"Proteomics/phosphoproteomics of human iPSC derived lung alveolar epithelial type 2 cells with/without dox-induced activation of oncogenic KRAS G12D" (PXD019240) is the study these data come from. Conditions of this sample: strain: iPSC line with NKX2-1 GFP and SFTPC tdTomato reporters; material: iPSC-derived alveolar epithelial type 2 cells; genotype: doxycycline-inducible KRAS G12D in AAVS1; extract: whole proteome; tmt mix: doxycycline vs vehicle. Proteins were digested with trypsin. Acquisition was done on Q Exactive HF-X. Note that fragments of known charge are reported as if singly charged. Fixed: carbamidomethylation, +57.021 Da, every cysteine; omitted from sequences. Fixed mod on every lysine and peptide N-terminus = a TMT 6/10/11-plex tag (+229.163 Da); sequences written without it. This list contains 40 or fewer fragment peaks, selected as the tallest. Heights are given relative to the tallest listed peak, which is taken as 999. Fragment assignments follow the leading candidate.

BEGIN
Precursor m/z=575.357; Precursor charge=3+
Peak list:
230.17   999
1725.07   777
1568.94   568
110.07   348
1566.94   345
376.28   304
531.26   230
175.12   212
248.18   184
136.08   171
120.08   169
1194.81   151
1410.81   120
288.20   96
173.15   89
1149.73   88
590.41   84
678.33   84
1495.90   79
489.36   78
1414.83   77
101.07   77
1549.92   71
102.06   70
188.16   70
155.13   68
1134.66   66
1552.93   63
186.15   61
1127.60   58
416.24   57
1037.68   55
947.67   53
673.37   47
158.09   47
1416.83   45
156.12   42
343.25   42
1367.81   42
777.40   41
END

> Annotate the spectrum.
102.06 → Imm-E
120.08 → Imm-F
230.17 → intact tag
376.28 → y1
416.24 → b2
489.36 → y2
531.26 → b3
590.41 → y3
678.33 → b4
777.40 → b5
947.67 → y4
1134.66 → b6

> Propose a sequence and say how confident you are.
GEDFVKTLK [99%]

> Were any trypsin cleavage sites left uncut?
1 left uncut: after K6.